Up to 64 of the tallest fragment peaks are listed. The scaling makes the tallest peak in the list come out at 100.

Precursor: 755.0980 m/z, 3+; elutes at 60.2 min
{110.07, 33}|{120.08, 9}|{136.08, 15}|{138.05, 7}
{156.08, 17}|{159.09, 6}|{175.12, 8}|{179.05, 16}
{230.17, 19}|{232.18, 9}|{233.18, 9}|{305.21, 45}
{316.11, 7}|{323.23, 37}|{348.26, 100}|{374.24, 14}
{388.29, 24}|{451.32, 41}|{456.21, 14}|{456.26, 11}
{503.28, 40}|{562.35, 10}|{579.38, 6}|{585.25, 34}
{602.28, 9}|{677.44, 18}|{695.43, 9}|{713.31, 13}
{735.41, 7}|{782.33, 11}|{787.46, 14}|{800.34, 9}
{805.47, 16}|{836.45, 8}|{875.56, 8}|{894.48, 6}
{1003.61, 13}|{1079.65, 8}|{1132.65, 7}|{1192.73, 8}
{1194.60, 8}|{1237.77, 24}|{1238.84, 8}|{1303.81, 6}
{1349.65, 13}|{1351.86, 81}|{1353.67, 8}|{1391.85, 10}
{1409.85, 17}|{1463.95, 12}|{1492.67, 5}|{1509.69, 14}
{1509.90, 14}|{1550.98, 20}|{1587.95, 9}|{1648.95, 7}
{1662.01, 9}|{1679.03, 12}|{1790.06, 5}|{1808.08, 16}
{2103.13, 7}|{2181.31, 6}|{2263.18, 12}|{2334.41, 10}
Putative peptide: [+304.2071]-C[+47.9847]EQSLLK[+304.2071]EPQK[+304.2071], fairly confident, 90%
Modified residues: a TMTpro tag on the N-terminus, trioxidation on C1, a TMTpro tag on K7 and a TMTpro tag on K11
Molecular formula: C79[13C]21H170N18[15N]6O31S
Matched intensity: 30%
Bond coverage: 8 of 10
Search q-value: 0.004
Observed mass: 2262.272 Da
Fragment ions:
* 305.21 = cleaved tag
* 451.32 = y1
* 456.21 = b1
* 562.35 = y2-NH3
* 579.38 = y2
* 585.25 = b2
* 713.31 = b3
* 782.33 = b4-H2O
* 787.46 = y4-H2O
* 800.34 = b4
* 805.47 = y4
* 1237.77 = y5
* 1463.95 = y7
* 1550.98 = y8
* 1662.01 = y9-NH3
* 1679.03 = y9
* 1790.06 = y10-H2O
* 1808.08 = y10

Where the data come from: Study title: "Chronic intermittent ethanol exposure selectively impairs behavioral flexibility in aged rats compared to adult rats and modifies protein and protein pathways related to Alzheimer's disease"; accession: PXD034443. Sample source (organism): Rattus norvegicus. Conditions of this sample: material: hippocampus; time: aged (70 weeks old at start); tmt mix: ethanol gavage and water gavage rats; fraction: 1. The proteins underwent trypsin digestion. Spectra from Q Exactive HF.